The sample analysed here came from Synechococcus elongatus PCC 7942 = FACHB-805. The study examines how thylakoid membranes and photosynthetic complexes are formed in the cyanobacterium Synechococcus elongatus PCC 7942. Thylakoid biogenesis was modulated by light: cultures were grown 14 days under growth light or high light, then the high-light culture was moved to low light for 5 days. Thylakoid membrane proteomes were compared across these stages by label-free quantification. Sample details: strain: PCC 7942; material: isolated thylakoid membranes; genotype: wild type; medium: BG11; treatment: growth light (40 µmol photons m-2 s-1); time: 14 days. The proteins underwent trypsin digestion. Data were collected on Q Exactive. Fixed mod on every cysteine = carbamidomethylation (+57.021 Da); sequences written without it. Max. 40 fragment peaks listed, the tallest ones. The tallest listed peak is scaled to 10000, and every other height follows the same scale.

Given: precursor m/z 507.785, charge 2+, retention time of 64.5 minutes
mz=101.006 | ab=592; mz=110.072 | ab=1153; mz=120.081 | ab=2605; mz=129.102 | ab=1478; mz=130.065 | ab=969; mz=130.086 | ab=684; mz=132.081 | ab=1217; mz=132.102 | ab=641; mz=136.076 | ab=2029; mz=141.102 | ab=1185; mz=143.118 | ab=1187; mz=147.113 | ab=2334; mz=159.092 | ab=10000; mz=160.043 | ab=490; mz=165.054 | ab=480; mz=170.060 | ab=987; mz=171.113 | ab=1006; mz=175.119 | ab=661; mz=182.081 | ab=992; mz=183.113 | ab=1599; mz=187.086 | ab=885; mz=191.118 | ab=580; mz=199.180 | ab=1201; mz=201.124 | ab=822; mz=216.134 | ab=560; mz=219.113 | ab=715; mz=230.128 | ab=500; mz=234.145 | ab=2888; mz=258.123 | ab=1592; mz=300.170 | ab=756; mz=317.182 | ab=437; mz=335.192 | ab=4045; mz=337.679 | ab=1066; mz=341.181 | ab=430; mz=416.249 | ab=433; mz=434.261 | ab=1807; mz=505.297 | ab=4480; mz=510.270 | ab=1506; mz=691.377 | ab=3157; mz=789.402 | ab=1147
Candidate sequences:
1. [Gln->pyro-Glu]-QVIWAVTSK	secure
Modified residues: cyclisation to pyroglutamate on the N-terminus | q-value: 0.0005 | Source protein: 3-octaprenyl-4hydroxybenzoate decarboxylase (Synpcc7942_2588, Q31K01) | Residues: 406-414 | Protein's organism: Synechococcus elongatus | Neutral mass: 1013.555 Da
Explained peaks:
147.11: y1
234.15: y2
335.19: y3
434.26: y4
505.30: y5
691.38: y6
510.27: b4
129.10: y1-H2O
130.09: y1-NH3
216.13: y2-H2O
317.18: y3-H2O
416.25: y4-H2O
337.68: y6-NH3++
183.11: a2
143.12: internal AV-CO
171.11: internal AV
201.12: internal VT
230.13: internal WA-CO
258.12: internal WA
300.17: internal IW
159.09: imm. W